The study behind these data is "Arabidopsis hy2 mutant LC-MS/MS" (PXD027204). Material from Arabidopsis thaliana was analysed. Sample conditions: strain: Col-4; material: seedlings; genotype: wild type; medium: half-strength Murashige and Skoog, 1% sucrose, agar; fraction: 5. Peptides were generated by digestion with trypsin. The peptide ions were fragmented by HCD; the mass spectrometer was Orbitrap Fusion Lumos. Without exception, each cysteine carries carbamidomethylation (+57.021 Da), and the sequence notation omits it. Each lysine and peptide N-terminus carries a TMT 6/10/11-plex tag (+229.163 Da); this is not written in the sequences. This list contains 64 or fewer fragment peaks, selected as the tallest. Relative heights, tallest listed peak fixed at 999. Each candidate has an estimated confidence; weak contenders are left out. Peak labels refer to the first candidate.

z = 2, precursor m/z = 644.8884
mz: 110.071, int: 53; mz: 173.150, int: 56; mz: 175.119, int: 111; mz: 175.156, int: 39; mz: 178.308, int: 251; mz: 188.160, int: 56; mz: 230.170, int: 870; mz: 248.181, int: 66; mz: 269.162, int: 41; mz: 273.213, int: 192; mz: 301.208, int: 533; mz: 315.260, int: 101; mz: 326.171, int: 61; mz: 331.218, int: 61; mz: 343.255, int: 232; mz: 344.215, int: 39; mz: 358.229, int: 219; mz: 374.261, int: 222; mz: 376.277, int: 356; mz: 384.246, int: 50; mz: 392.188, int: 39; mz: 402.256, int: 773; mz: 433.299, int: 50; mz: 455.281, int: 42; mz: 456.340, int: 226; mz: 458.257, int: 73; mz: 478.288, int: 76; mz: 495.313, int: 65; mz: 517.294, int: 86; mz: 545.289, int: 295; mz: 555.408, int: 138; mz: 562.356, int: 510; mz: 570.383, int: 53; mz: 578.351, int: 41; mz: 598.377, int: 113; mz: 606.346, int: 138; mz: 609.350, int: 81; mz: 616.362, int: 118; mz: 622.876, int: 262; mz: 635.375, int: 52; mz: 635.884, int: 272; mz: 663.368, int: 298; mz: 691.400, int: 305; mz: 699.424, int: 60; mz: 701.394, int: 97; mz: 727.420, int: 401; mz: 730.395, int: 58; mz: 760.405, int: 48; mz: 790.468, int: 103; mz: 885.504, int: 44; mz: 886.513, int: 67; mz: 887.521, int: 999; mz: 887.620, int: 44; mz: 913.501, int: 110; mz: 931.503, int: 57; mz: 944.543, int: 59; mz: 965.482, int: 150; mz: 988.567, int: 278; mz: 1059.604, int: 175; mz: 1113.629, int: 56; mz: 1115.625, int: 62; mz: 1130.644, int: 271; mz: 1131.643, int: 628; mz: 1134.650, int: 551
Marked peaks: y1 +K = 376.277; y2 +W = 562.356; y3 +E = 691.400; y4 +V = 790.468; y5 +P = 887.521; y6 +T = 988.567; b1 +A = 301.208; b2 +T = 402.256; b4 +PV = 598.377; b5 +E = 727.420; b6 +W = 913.501; b2-H2O = 384.246; a1 = 273.213; a2 = 374.261; a4 = 570.383; a5 = 699.424; a6 = 885.504; p-H2O++ = 635.884; int. PVE = 326.171; tag ion = 230.170
Possible identities:
* ATPVEWK - 0.99
Molecular formula: C55[13C]8H99N11[15N]2O15; Calculated monoisotopic mass: 1287.7593 Da; Precursor error: +2.3 ppm; Share of listed intensity explained: 52%; Bond coverage: 6 of 6; Measured neutral mass: 1287.762 Da; Residues whose order the peaks leave open: none